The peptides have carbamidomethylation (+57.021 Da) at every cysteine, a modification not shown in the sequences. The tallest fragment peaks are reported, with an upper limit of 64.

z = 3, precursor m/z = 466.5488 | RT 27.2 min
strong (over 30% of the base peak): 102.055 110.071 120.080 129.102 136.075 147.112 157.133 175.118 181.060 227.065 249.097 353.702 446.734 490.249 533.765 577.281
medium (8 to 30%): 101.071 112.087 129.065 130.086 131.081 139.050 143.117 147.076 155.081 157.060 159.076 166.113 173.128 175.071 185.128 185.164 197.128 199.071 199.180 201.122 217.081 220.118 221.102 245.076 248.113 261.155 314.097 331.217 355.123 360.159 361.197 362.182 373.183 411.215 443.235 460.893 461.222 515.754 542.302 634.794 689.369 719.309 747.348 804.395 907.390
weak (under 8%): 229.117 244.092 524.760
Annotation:
102.055,a(1)
112.087,imm. R-NH3
120.080,imm. F
131.081,int SA-CO
147.076,int SS-CO
157.060,int SS-H2O
159.076,int SA
166.113,y(2)++
175.071,int SS
175.118,y(1)
201.122,int VE-CO
217.081,a(2)
227.065,b(2)-H2O
229.117,int VE
245.076,b(2)
314.097,b(3)-H2O
331.217,y(2)
353.702,y(5)++
411.215,y(6)++
443.235,y(3)-NH3
446.734,y(7)++
490.249,y(8)++
524.760,y(9)-H2O++
533.765,y(9)++
542.302,y(4)-NH3
577.281,y(10)++
634.794,y(11)++
689.369,y(5)-NH3
804.395,y(6)-NH3
Assignment: EDSSSADFVERR
Confidence in the match: 99%
Mods: none; Molecular formula: C56H88N18O24; Monoisotopic mass: 1396.6219 Da; Mass error: +1.9 ppm; Share of listed intensity explained: 56%; Cleavages seen: 9 of 11; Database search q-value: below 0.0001; Protein's organism: Sparus aurata; Order taken from the database: F8-E10

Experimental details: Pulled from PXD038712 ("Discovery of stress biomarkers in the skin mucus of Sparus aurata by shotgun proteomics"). The sample under study is from Sparus aurata. Recorded for this sample: material: skin mucus; treatment: hypoxia. Proteins were cut into peptides with trypsin. Acquisition instrument: Q Exactive.